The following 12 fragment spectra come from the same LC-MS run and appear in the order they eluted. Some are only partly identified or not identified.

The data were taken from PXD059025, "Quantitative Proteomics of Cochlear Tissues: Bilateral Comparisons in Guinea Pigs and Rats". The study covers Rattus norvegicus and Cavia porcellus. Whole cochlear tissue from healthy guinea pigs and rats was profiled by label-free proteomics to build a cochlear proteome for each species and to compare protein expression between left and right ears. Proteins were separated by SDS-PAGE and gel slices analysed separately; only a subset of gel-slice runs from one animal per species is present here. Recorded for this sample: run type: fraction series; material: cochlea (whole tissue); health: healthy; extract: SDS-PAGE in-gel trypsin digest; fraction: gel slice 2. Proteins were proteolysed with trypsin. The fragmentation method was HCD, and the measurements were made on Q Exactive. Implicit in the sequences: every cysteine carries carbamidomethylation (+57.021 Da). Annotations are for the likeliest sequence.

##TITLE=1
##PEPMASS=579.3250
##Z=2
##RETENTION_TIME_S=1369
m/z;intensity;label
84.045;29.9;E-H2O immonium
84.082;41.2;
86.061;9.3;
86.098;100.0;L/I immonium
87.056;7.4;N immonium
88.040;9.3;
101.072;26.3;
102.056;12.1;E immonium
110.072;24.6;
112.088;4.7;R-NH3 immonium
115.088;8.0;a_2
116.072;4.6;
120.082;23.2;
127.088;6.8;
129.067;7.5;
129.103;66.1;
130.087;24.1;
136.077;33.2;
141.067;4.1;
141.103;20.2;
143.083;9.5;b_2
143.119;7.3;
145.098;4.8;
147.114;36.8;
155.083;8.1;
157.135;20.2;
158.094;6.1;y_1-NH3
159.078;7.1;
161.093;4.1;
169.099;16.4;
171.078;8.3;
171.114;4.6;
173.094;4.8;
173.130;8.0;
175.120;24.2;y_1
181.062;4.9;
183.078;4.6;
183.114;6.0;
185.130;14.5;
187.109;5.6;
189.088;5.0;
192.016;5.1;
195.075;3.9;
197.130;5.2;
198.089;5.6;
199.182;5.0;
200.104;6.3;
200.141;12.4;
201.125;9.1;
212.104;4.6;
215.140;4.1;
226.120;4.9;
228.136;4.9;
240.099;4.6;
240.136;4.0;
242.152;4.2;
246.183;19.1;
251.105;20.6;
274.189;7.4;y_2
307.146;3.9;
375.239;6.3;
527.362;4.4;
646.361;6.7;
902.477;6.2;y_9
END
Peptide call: AAISGENAGLVR
Estimated probability: 0.35
Alternatives: none in contention

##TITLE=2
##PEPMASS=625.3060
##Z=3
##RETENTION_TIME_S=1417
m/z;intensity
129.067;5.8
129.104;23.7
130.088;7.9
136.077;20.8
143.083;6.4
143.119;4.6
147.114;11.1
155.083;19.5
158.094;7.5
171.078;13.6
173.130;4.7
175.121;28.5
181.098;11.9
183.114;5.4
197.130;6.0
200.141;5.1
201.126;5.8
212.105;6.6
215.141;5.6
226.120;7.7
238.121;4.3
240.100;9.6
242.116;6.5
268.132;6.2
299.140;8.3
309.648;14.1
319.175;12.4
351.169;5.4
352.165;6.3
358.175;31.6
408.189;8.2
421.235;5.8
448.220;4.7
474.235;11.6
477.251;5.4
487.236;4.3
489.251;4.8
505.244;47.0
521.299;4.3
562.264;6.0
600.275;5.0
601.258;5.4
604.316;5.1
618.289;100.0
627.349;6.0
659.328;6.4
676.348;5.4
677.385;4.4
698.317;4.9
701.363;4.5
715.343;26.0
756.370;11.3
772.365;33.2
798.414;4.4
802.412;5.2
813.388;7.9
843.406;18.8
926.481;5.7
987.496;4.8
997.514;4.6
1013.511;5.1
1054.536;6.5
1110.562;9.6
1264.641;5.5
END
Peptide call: unidentified

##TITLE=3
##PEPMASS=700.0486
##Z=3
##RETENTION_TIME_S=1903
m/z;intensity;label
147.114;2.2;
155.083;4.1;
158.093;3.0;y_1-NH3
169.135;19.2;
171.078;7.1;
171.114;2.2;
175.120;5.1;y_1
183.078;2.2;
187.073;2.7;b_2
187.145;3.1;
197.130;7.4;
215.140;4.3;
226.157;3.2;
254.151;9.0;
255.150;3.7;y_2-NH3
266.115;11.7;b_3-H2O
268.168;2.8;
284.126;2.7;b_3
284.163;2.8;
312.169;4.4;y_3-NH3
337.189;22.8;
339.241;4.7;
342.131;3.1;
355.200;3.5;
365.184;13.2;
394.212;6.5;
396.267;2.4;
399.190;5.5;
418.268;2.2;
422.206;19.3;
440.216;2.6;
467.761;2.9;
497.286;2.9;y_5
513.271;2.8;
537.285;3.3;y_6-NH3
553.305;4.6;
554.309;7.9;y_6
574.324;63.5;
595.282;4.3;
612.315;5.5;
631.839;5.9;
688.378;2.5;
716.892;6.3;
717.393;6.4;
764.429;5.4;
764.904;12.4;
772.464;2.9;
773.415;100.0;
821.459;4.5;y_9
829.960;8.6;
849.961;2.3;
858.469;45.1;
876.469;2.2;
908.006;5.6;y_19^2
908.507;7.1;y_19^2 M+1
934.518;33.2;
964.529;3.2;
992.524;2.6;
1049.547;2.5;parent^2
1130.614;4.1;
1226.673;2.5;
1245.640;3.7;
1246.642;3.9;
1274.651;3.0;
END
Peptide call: EGPMGLPGIDGRPGPIGPAGPR
Estimated probability: 0.90
Alternatives: none in contention
Matched intensity: 12%
Taxon: Cavia porcellus

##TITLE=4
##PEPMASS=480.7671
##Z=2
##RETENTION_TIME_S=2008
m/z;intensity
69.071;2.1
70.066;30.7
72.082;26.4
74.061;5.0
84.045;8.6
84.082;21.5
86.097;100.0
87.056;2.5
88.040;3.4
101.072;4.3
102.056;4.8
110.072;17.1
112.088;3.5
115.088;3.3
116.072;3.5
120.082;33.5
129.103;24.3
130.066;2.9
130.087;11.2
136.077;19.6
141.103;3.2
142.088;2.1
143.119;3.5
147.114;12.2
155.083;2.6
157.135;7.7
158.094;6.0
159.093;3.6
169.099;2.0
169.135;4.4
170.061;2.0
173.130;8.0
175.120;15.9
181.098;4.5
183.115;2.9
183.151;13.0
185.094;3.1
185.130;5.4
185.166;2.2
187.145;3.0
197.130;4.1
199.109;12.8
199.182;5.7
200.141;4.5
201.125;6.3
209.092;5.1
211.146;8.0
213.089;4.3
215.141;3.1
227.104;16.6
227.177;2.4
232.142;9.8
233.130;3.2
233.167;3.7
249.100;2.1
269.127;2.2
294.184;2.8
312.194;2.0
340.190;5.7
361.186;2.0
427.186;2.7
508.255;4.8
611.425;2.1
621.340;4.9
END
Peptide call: none found

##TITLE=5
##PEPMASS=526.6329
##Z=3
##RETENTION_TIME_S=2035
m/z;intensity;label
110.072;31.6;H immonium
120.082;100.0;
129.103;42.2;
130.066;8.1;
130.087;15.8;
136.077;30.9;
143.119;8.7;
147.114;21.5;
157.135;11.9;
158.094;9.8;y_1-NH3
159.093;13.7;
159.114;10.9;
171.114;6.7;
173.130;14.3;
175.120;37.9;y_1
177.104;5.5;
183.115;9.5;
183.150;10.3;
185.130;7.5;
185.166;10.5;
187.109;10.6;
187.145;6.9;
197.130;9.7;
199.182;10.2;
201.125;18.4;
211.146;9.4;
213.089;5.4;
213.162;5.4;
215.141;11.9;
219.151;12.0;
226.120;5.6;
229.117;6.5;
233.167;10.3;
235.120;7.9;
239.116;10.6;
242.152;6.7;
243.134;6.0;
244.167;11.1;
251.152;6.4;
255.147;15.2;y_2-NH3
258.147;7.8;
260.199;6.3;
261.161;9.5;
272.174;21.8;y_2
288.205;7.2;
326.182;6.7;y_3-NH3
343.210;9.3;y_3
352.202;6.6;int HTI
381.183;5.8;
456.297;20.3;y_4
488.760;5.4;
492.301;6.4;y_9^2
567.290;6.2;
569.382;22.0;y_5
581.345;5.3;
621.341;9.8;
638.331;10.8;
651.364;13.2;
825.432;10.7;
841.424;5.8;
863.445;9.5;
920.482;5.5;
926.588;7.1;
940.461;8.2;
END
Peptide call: QDHTIVDTVLLAPR
Estimated probability: 0.90
Alternatives: none in contention
Matched intensity: 23%
Taxon: Rattus norvegicus

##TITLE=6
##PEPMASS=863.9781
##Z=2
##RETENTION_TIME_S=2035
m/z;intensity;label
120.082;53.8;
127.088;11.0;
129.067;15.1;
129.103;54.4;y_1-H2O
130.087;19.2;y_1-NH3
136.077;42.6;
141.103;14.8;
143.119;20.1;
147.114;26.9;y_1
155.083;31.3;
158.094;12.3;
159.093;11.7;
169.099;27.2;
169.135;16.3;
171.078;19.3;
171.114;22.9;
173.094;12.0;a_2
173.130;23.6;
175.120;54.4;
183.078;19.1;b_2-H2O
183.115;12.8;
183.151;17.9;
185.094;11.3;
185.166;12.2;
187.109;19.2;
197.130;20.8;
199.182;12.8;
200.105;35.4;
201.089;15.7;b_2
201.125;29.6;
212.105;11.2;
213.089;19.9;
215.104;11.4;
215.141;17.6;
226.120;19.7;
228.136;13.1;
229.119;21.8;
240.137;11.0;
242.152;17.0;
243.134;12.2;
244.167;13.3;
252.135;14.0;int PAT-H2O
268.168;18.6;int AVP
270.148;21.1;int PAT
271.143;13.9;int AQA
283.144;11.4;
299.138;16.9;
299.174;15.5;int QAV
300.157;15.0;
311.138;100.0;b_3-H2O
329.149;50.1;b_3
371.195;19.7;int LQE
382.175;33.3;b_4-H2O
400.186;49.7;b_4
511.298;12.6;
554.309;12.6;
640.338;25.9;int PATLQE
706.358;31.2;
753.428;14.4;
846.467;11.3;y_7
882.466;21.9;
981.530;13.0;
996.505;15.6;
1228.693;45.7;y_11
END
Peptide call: EAQAVPATLQELEVTK
Estimated probability: 0.90
Alternatives: none in contention
Matched intensity: 39%

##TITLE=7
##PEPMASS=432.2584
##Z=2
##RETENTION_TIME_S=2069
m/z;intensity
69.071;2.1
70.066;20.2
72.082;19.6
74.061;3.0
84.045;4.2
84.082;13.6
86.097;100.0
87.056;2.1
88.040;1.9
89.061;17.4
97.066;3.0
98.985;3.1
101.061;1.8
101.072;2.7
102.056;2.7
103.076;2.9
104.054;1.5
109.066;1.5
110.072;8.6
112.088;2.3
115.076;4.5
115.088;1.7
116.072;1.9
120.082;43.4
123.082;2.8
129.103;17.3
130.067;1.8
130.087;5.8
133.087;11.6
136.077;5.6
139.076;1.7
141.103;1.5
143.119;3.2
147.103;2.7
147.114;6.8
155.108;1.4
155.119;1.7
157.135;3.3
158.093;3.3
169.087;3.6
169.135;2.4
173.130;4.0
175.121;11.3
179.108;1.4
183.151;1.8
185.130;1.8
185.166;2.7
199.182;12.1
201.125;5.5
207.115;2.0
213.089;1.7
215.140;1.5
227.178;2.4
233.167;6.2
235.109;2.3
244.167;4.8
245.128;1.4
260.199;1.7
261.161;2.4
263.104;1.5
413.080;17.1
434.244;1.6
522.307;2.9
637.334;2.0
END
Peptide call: not identified

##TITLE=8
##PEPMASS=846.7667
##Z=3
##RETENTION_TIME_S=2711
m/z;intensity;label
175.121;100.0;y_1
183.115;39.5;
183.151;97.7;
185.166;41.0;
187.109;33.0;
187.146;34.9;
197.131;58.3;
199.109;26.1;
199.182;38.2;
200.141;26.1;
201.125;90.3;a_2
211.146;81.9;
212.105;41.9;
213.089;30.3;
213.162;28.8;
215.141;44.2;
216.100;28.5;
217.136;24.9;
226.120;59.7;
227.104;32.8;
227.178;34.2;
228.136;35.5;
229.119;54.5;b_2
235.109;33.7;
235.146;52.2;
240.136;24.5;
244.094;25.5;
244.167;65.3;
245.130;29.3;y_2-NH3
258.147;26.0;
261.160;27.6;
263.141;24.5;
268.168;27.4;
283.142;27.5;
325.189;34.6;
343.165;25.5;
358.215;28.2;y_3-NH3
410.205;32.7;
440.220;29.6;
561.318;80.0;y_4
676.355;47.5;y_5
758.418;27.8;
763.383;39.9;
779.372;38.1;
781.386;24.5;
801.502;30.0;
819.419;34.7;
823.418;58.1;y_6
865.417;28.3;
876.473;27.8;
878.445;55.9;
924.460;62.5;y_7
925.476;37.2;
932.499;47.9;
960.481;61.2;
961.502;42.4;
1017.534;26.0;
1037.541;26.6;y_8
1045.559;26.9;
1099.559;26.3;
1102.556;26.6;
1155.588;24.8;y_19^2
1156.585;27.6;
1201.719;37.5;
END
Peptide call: EVITANRLESVECLTFDWISR
Estimated probability: 0.90
Alternatives: none in contention
Matched intensity: 23%

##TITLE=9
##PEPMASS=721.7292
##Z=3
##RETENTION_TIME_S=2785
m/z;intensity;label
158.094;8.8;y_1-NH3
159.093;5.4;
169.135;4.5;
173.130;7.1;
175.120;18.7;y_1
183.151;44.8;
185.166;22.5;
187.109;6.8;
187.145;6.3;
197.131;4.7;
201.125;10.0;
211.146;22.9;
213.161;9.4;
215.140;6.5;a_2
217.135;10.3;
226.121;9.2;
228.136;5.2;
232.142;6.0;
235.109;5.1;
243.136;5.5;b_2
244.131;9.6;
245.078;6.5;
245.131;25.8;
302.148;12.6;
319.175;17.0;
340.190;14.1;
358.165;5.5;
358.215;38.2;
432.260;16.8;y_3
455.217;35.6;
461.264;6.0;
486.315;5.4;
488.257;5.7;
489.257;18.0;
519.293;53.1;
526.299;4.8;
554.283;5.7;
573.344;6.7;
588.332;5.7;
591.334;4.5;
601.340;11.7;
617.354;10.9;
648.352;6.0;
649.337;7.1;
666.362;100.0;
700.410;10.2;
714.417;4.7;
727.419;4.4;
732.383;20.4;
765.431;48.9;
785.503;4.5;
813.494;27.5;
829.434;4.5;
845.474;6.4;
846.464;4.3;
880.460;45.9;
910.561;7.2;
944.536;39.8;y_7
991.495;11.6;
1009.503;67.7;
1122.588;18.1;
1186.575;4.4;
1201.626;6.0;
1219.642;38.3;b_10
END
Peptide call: ELLHLNIEQEIRDQKER
Estimated probability: 0.30
Alternatives: none in contention

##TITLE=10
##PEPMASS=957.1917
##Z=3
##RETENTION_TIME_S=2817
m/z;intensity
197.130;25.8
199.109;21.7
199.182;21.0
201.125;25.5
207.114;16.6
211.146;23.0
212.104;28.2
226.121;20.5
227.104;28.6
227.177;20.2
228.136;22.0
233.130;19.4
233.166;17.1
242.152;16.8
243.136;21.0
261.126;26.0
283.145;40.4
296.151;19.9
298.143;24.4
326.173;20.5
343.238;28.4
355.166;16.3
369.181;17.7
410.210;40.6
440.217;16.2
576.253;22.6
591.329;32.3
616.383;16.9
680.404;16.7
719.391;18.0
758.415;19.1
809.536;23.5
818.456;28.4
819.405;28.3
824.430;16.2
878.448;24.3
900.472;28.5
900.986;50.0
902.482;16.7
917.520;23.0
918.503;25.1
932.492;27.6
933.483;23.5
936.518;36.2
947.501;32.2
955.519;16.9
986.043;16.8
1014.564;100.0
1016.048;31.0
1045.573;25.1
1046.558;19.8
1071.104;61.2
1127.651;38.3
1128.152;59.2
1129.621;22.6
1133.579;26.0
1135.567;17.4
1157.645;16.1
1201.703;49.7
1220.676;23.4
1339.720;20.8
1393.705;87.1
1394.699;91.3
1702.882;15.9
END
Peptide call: not identified

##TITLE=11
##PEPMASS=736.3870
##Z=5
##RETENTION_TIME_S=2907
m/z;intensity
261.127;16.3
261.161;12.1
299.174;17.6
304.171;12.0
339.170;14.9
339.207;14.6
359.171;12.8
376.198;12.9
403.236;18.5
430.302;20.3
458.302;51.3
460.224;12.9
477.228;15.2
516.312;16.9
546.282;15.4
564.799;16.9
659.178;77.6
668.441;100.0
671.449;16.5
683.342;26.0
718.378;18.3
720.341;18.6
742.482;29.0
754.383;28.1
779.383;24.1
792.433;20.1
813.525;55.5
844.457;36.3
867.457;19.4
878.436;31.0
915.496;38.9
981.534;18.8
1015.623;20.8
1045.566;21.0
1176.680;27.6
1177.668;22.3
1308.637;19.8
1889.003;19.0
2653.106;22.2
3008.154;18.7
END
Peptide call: unassigned

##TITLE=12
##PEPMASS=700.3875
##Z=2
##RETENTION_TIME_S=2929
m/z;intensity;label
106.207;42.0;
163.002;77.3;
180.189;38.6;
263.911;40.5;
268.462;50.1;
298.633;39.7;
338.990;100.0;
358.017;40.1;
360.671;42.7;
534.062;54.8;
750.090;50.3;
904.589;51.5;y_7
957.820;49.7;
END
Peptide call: GGM[Oxidation]FSRILSLFR
Estimated probability: 0.50
Alternatives: none in contention